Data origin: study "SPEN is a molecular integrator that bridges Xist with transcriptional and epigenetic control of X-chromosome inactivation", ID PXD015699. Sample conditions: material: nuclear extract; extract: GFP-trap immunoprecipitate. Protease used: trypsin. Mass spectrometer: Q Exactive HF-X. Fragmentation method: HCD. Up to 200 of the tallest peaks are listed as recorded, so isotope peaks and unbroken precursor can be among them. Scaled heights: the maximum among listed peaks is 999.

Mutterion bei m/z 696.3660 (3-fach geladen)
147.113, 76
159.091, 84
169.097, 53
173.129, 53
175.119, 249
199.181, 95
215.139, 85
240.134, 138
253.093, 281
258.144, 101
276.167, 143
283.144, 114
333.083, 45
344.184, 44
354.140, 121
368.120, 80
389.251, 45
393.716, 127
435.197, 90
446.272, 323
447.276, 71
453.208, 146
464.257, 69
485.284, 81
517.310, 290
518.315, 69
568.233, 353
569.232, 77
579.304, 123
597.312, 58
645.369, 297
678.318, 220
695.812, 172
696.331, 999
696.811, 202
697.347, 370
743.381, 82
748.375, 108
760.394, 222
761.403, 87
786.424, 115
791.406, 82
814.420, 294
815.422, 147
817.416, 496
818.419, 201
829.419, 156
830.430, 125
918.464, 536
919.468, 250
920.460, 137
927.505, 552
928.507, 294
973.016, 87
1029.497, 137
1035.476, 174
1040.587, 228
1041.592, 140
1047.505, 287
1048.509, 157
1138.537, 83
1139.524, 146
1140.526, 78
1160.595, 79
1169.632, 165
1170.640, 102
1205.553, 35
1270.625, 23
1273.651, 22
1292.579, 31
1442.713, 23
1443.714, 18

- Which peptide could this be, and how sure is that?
  1) AAGPDRFVLLETGDQAGITR: 99%

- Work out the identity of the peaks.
  927.51 -> b9; 918.46 -> y9; 817.42 -> y8; 446.27 -> y4; 645.37 -> y6; 928.51 -> b9 isotope; 814.42 -> b8; 517.31 -> y5; 1047.51 -> y10; 919.47 -> y9 isotope; 175.12 -> y1; 1040.59 -> b10; 760.39 -> y7; 818.42 -> y8 isotope; 1169.63 -> b11; 1048.51 -> y10 isotope; 815.42 -> b8 isotope; 276.17 -> y2; 1041.59 -> b10 isotope; 1029.50 -> y10-H2O; 786.42 -> a8; 1170.64 -> b11 isotope; 761.40 -> y7 isotope; 973.02 -> y18++; 215.14 -> int(IT); 1160.60 -> y11; 447.28 -> y4 isotope; 464.26 -> b9++; 518.32 -> y5 isotope; 389.25 -> y3; 344.18 -> int(LET)

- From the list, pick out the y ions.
  y1, y2, y3, y4, y5, y6, y7, y8, y9, y10, y11 and y18.

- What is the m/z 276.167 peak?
  The ion at m/z 276.167 is y2, corresponding to the last 2 residues (TR), charge 1+.